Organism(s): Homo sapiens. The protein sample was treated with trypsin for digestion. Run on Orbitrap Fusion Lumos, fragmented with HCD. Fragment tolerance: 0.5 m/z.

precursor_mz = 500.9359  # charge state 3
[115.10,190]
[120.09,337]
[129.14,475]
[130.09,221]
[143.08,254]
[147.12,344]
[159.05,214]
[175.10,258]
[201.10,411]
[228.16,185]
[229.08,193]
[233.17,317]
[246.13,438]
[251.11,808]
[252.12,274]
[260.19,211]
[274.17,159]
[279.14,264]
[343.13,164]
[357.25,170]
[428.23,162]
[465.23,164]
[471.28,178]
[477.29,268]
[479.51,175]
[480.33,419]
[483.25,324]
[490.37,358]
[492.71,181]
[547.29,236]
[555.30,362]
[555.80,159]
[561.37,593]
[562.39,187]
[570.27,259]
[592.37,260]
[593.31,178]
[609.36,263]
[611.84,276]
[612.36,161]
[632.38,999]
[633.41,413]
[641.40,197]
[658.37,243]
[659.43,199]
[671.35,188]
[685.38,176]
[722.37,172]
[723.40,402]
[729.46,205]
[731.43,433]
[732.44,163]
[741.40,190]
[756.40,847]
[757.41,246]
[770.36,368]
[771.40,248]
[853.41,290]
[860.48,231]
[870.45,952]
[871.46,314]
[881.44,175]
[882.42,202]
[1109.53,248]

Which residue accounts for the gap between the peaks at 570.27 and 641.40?
The interval measures 71.13 and matches alanine (A), residue mass 71.04.

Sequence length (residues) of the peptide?
16 amino acid residues.

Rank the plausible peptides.
AAGVEAAAEVAATEIK
Posterior probability: 99%

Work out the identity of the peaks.
147.12 y(1)
260.19 y(2)
490.37 y(4)
561.37 y(5)
632.38 y(6)
731.43 y(7)
860.48 y(8)
143.08 b(2)
428.23 b(5)
570.27 b(7)
641.40 b(8)
770.36 b(9)
129.14 y(1)-H2O
612.36 b(14)-H2O++
115.10 a(2)
562.39 y(5) isotope
633.41 y(6) isotope
732.44 y(7) isotope

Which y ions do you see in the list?
y1, y2, y4, y5, y6, y7 and y8.